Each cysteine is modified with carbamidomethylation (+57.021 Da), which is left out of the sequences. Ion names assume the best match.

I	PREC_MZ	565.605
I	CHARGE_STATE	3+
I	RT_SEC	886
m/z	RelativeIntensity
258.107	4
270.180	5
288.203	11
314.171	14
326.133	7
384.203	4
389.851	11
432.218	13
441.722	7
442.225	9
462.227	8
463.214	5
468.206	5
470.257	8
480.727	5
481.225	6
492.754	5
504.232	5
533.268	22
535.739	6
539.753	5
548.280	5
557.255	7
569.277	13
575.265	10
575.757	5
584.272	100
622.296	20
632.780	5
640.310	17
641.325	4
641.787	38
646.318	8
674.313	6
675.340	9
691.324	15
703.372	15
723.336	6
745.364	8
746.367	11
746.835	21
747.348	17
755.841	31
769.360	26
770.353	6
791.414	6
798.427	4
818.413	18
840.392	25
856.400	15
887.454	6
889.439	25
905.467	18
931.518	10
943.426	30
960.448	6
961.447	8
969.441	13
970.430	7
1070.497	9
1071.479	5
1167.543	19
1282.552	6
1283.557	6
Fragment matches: 432.218 -> y4+, 569.277 -> y5+, 640.310 -> y6+, 769.360 -> y7+, 840.392 -> y8+, 969.441 -> y9+, 1070.497 -> y10+, 535.739 -> y10++, 1167.543 -> y11+, 584.272 -> y11++, 1282.552 -> y12+, 641.787 -> y12++, 691.324 -> y13++, 755.841 -> y14++, 504.232 -> y14+++, 314.171 -> b3+, 258.107 -> y3-H2O+, 622.296 -> y6-H2O+, 575.265 -> y11-H2O++, 575.757 -> y11-NH3++, 632.780 -> y12-H2O++, 746.835 -> y14-H2O++, 1283.557 -> y12+ isotope
Ranking:
1. AIEVDPTEAEAHRDAA (confidence 0.99)
Modified residues: none | Chemical formula: C70H111N21O28 | Monoisotopic mass: 1693.7907 Da | Intensity explained: 53% | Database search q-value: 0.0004 | Measured neutral mass: 1693.793 Da

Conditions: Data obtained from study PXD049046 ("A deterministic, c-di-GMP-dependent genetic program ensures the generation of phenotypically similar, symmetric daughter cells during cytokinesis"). Sample from Myxococcus xanthus. The sample: material: cells; treatment: biotin 100 µM and cephalexin 35 µg/ml; time: 4 h; medium: 1% CTT liquid medium; extract: streptavidin enrichment of biotinylated proteins, on-bead tryptic digest. Proteins were proteolysed with trypsin. Instrument used: Orbitrap Exploris 480. Fragmentation used: HCD.